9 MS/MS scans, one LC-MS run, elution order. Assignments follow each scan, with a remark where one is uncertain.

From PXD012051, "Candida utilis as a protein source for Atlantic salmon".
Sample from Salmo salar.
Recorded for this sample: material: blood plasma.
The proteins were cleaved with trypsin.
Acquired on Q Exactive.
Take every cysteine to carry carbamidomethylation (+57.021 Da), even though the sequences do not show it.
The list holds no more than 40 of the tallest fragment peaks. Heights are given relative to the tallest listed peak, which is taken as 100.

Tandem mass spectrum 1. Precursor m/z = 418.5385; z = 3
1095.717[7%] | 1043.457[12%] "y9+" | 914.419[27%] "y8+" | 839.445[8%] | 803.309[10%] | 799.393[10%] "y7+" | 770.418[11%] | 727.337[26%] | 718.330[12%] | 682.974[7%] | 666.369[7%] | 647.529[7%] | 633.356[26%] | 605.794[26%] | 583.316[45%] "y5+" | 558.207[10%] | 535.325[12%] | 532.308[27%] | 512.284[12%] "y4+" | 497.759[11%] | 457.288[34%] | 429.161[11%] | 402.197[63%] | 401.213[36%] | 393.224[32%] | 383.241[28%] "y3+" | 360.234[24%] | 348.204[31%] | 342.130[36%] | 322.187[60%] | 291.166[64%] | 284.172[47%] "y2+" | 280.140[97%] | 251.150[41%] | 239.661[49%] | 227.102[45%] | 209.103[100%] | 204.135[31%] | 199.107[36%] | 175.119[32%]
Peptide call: LPEDSEAEVHK
Conf.: 90%
Runners-up: n/a
Error: +0.1 ppm | Specificity: one end was not made by the enzyme | Order taken from the database: L1-P2, S5-E6, H10-K11

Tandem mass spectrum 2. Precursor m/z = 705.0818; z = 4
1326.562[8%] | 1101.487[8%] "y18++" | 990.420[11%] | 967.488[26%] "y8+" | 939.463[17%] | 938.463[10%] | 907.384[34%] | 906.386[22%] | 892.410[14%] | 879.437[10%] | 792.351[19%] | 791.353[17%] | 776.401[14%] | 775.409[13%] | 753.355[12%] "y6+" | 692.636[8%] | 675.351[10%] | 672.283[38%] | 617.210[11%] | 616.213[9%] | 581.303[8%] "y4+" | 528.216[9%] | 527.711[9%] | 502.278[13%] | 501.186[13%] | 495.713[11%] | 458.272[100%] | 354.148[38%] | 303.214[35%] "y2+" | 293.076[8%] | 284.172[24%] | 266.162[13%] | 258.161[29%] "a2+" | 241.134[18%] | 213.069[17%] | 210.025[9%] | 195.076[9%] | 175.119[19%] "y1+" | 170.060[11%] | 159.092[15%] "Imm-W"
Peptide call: WVVSAAHCMQETPDHVTIGDYDKR picked at isotope +2
Conf.: 90%
Runners-up: n/a
Order taken from the database: W1-A6, H7-V16, T17-I18, G19-D20, Y21-D22

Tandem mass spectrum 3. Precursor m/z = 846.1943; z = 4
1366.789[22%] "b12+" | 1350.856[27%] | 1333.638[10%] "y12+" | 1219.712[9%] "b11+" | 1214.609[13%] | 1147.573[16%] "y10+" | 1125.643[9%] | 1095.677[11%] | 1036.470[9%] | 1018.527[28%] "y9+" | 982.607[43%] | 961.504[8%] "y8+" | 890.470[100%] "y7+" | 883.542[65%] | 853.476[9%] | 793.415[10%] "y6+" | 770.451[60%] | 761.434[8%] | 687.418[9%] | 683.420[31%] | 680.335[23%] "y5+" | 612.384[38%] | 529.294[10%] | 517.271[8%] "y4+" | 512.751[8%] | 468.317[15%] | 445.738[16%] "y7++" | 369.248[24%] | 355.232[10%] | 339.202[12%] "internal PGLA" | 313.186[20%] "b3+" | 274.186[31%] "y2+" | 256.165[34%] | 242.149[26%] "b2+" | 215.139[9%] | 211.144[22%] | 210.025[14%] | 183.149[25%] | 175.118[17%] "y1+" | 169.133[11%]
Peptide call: LQALLNERPLAFPGLATNQGEEGAPLYQDVR picked at isotope +1
Conf.: 75%
Runners-up: LQALLNERPLAFPGLATN[Deamidated]QGEEGAPLYQDVR 10%

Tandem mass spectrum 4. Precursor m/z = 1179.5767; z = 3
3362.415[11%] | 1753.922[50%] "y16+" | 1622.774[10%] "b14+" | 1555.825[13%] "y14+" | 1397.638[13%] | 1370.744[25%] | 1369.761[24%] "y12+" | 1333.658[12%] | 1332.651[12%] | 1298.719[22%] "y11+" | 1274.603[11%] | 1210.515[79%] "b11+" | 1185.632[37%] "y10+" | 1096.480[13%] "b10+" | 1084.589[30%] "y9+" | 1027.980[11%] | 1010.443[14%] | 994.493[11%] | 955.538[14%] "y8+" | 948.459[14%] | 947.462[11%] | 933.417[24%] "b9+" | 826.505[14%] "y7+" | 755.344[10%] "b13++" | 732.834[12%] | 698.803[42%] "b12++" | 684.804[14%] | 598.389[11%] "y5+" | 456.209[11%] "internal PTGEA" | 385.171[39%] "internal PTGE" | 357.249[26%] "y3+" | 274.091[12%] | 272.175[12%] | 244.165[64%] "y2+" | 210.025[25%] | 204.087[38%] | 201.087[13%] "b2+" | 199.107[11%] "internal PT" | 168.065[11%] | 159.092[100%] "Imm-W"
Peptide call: AEGTEKTDTYNWLLCPTGEALTEEVELQLPK picked at isotope +1
Conf.: 99%
Runners-up: n/a
Order taken from the database: A1-E2, G3-T9, P16-T17, G18-E19, V25-E26, L27-Q28, P30-K31

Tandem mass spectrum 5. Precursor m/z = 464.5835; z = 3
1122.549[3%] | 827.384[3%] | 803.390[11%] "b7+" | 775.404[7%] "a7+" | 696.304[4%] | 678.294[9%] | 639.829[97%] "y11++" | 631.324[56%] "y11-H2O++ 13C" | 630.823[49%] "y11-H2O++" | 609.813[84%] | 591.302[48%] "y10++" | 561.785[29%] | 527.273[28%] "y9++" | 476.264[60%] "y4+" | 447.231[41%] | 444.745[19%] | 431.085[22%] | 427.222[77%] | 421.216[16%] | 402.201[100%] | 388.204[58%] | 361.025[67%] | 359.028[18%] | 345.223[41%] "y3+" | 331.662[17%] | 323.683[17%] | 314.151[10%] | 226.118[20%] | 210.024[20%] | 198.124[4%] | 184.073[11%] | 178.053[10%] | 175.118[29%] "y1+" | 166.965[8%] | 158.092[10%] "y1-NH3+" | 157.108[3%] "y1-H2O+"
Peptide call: IPQLIAEIMGLR with a calcium ion in place of two protons (+37.947 Da); the site is not settled
Conf.: 90%
Runners-up: n/a

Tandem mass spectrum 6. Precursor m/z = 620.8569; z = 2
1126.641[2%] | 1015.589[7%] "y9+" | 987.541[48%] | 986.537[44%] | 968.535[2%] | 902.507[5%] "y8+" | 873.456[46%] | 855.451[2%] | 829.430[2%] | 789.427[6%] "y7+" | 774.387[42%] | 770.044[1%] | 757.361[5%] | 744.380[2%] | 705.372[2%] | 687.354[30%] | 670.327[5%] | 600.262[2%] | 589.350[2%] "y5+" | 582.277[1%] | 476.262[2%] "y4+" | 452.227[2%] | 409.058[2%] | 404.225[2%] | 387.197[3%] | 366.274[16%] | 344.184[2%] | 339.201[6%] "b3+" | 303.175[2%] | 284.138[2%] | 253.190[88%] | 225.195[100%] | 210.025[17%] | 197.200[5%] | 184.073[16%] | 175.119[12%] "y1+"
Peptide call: PQLIAEIMGLR
Conf.: 80%
Runners-up: n/a

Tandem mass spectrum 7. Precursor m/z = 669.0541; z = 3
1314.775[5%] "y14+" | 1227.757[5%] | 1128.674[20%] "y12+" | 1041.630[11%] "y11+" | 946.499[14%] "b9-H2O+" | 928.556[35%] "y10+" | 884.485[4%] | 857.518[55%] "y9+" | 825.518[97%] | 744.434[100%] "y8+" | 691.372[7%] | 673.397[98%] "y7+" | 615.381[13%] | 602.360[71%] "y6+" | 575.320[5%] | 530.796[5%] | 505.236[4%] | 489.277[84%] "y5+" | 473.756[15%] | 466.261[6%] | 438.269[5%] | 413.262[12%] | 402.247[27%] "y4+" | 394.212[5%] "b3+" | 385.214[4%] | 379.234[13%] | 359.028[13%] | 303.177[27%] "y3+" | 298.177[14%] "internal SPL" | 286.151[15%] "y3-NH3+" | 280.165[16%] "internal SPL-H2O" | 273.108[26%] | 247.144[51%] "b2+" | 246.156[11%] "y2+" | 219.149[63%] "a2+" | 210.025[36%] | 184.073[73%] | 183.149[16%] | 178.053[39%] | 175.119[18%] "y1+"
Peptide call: VFFSPLSVSLALAALSVGAR
Conf.: 99%
Runners-up: n/a
Error: -0.2 ppm | Specificity: one end was not made by the enzyme | Order taken from the database: V1-F2, S4-L6, S7-V8

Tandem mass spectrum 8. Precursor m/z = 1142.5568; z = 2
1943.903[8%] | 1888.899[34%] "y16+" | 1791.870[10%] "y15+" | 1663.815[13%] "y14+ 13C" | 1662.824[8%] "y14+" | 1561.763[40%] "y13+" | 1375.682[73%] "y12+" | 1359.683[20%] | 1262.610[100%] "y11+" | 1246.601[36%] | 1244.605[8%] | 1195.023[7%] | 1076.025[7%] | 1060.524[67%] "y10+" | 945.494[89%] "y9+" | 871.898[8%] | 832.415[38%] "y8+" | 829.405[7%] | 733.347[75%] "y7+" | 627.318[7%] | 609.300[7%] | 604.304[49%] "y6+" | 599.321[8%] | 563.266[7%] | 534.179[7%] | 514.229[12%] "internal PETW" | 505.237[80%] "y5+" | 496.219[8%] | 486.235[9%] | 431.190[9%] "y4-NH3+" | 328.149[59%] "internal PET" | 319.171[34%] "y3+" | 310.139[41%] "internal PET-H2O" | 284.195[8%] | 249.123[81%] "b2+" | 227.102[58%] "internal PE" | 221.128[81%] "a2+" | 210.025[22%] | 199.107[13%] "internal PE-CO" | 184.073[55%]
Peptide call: TFFPETWIW[Oxidation]DLVEVGESGR
Conf.: 40%
Runners-up: TFFPETW[Oxidation]IWDLVEVGESGR 35%

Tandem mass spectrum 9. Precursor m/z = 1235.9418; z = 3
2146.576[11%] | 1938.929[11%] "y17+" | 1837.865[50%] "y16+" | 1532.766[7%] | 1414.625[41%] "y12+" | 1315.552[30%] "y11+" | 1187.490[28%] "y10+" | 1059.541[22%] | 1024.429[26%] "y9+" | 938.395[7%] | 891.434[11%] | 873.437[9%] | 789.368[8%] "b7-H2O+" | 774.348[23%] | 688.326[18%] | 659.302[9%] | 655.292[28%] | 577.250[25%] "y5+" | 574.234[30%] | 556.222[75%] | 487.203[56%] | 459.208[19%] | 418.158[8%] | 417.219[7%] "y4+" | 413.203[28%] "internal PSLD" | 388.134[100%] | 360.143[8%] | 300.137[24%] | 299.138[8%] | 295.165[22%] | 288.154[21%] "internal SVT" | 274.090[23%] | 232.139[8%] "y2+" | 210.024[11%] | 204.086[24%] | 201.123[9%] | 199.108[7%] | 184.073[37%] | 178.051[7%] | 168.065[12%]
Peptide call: CIM[Oxidation]VSVTPAPSLDYTLTPLNVVQYSSCLCANGR picked at isotope +3
Conf.: 80%
Runners-up: n/a